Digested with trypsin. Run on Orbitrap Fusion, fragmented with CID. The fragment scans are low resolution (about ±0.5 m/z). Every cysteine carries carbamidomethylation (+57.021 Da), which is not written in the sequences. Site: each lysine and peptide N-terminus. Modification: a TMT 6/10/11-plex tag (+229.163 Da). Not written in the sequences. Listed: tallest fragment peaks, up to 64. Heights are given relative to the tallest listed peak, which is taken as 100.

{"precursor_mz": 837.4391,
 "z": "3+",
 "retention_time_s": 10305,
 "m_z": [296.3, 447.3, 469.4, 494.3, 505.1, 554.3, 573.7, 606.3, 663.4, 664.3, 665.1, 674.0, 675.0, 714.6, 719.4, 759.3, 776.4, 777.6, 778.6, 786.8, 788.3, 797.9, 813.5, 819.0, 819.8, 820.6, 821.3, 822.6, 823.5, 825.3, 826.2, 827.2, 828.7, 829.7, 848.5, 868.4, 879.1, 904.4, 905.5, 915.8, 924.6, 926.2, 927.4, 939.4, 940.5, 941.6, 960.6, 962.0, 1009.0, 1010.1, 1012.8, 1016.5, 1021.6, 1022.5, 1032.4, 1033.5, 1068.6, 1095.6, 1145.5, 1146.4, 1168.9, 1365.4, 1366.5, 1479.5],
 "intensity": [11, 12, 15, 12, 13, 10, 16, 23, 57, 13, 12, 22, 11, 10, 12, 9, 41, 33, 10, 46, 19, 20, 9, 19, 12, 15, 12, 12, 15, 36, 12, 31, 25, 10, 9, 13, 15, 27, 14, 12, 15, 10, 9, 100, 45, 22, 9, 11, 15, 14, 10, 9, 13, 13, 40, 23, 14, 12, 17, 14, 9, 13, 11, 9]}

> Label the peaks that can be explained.
939.4,b6
663.4,y5
786.8,y13++
940.5,b6 isotope
776.4,y6 or b5
1032.4,y8
904.4,y7
606.3,y4
1033.5,y8 isotope
1145.5,y9
469.4,y3
924.6,b14++
1009.0,y17++
1146.4,y9 isotope
905.5,y7 isotope
664.3,y5 isotope
868.4,y14++ or b13++
1021.6,b16++
719.4,b4
494.3,b2
1012.8,b16-H2O++
1168.9,b18++
960.6,y16++
759.3,b5-NH3 or y6-NH3

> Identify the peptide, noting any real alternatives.
TYPQGYPESLIQQLGHFFR [0.99]

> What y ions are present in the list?
y3, y4, y5, y7, y8, y9, y13, y16 and y17.

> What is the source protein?
Mesothelin (Msln, Q61468), residues 361 to 379.

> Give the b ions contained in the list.
b2, b4, b6, b14, b16 and b18.